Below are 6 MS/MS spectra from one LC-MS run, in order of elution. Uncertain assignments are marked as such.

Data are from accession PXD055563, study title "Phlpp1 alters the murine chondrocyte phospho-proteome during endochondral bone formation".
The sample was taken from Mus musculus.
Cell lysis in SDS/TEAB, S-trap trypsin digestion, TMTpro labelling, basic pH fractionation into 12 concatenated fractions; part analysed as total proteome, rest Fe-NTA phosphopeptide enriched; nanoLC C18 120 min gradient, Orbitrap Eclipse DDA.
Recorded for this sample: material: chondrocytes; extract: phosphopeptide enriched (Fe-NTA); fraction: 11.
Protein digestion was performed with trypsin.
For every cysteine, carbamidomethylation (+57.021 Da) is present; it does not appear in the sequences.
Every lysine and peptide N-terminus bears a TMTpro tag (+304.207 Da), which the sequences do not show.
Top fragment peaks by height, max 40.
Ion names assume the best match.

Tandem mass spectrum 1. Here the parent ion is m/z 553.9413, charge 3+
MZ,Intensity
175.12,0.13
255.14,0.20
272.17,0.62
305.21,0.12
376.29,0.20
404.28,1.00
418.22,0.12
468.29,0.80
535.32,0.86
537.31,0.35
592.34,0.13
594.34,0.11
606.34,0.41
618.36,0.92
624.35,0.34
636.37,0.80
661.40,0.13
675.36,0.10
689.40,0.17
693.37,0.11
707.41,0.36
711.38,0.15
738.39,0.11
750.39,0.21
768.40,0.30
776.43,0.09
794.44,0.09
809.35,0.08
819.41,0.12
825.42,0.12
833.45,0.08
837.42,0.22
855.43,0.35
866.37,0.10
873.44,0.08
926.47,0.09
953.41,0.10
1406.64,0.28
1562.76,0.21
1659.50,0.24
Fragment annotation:
mz,ion
175.12,y1 +R
272.17,y2 +P
468.29,y4 +PV
809.35,y7 +SSS[Phospho]
866.37,y8 +G
953.41,y9 +S
404.28,b1 +V
535.32,b2 +M
636.37,b3 +T
707.41,b4 +A
794.44,b5 +S
255.14,y2-17
537.31,y5-98
624.35,y6-98
711.38,y7-98
768.40,y8-98
855.43,y9-98
926.47,y10-98
618.36,b3-18
689.40,b4-18
776.43,b5-18
833.45,b6-18
376.29,a1
305.21,whole tag
Proposed peptides:
1. VMTASGSSS[Phospho]PVPR (prob. 0.95)

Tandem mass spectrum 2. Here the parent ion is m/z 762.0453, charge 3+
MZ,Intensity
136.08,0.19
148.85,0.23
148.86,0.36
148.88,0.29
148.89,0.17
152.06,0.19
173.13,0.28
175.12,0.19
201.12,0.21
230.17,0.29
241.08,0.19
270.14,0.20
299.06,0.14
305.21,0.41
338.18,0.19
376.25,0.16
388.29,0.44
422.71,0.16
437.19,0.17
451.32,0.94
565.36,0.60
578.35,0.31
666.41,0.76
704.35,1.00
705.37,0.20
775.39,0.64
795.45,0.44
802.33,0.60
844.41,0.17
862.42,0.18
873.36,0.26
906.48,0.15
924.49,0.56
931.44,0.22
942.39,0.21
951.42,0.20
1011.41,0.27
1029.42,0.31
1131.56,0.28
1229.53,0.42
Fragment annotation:
mz,ion
451.32,y1 +K
565.36,y2 +N
666.41,y3 +T
795.45,y4 +E
924.49,y5 +E
376.25,b1 +A
802.33,b5
873.36,b6 +A
906.48,y5-18
704.35,b5-98
775.39,b6-98
862.42,b7-98
942.39,b7-18
1029.42,b8-18
1229.53,b10-18
173.13,internal-SL-28
201.12,internal-SL
305.21,whole tag
Proposed peptides:
1. ASS[Phospho]GDASSLSIEETNK (prob. 0.60)
2. AS[Phospho]SGDASSLSIEETNK (prob. 0.40)
The site of the modification is ambiguous.

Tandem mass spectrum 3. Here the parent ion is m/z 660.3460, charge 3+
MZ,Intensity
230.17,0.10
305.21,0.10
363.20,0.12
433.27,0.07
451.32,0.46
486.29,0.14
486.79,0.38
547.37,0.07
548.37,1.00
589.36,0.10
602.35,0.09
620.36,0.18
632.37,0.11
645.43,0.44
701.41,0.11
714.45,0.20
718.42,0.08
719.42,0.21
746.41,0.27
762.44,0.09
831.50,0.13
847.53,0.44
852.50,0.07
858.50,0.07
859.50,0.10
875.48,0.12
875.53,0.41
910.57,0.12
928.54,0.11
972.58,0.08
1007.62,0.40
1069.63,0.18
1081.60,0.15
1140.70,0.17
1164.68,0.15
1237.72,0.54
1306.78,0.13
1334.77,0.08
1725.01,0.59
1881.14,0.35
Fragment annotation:
mz,ion
451.32,y1 +K
548.37,y2 +P
620.36,b3 +EVS
719.42,b4 +V
602.35,b3-18
701.41,b4-18
875.48,b6-98
305.21,whole tag
Proposed peptides:
1. EVSVS[Phospho]SVTEEPK (prob. 0.40)
2. EVSVSS[Phospho]VTEEPK (prob. 0.25)
3. EVSVSSVT[Phospho]EEPK (prob. 0.25)
The site of the modification is ambiguous.
Probable co-eluting peptide: GAAQNIIPASTGAAK, 3+, precursor 660.06. Ions: b2 433.27, b4 632.37, b5 746.41, b6 859.50, b7 972.58, b8 1069.63

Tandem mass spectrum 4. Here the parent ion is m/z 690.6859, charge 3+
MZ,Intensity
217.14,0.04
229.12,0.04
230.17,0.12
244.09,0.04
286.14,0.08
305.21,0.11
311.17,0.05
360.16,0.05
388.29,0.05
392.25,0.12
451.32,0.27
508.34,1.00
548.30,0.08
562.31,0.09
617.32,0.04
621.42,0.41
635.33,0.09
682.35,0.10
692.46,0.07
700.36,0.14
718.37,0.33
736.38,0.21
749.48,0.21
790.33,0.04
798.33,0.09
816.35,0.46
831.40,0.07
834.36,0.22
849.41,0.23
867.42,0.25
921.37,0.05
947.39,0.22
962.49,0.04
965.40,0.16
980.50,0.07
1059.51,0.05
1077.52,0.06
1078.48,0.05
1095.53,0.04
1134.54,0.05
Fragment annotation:
mz,ion
451.32,y1 +K
508.34,y2 +G
621.42,y3 +L
692.46,y4 +A
749.48,y5 +G
392.25,b1 +S
834.36,b5
965.40,b6 +M
1078.48,b7 +L
831.40,y14-17^2
548.30,b3-98
635.33,b4-98
736.38,b5-98
816.35,b5-18
867.42,b6-98
947.39,b6-18
980.50,b7-98
1095.53,b8-98
229.12,internal-LD
244.09,internal-DGA
286.14,internal-LDG
360.16,internal-MLD
305.21,whole tag
Proposed peptides:
1. SSS[Phospho]STMLDGAGALGK (prob. 0.50)
2. SS[Phospho]SSTMLDGAGALGK (prob. 0.40)
3. SSSS[Phospho]TMLDGAGALGK (prob. 0.05)
The site of the modification is ambiguous.

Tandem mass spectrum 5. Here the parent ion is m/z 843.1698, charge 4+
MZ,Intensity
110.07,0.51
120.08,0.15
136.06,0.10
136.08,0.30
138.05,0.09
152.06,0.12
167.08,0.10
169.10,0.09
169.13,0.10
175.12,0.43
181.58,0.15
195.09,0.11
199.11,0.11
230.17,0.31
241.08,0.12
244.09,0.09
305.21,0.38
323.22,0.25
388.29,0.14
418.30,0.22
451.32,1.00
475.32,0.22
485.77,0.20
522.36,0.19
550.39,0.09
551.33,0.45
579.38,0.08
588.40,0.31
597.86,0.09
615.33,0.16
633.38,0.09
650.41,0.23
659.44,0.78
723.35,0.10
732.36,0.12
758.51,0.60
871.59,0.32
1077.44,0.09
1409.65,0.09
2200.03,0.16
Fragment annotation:
mz,ion
175.12,y1 +R
615.33,y5
418.30,b1 +L
475.32,b2 +G
588.40,b3 +I
659.44,b4 +A
758.51,b5 +V
871.59,b6 +I
597.86,b9^2 +HGE
633.38,b10^2 +A
551.33,y5-64
195.09,internal-HG
244.09,internal-QD
110.07,immonium H
305.21,whole tag
Proposed peptides:
1. LGIAVIHGEAQDAESDLVDGRHS[Phospho]PPM[Oxidation]VR (prob. 0.65)
2. LGIAVIHGEAQDAES[Phospho]DLVDGRHSPPM[Oxidation]VR (prob. 0.25)
The site of the modification is ambiguous.

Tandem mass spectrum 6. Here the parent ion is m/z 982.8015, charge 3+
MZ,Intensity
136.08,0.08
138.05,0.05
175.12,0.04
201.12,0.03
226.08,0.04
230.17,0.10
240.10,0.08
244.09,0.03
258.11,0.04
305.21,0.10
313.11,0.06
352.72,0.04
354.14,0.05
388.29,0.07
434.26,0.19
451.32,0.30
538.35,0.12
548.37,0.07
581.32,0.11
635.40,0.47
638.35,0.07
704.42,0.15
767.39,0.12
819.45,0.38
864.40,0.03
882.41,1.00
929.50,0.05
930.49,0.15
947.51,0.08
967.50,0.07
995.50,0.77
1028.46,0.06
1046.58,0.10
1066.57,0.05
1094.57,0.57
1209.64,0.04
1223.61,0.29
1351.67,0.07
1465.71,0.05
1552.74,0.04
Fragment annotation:
mz,ion
451.32,y1 +K
538.35,y2 +S
635.40,y3 +P
434.26,b1 +E
581.32,b2 +F
638.35,b3 +G
767.39,b4 +E
882.41,b5 +D
995.50,b6 +L
1094.57,b7 +V
1223.61,b8 +E
1351.67,b9 +Q
1465.71,b10 +N
1552.74,b11 +S
704.42,y4-98
352.72,y4-98^2
819.45,y5-98
947.51,y6-98
1028.46,y6-17
1046.58,y7-98
1209.64,y8-98
864.40,b5-18
967.50,a6
1066.57,a7
240.10,internal-EQ-18
244.09,internal-QD
258.11,internal-EQ
136.08,immonium Y
305.21,whole tag
Proposed peptides:
1. EFGEDLVEQNSSYVQDS[Phospho]PSK (prob. 0.99)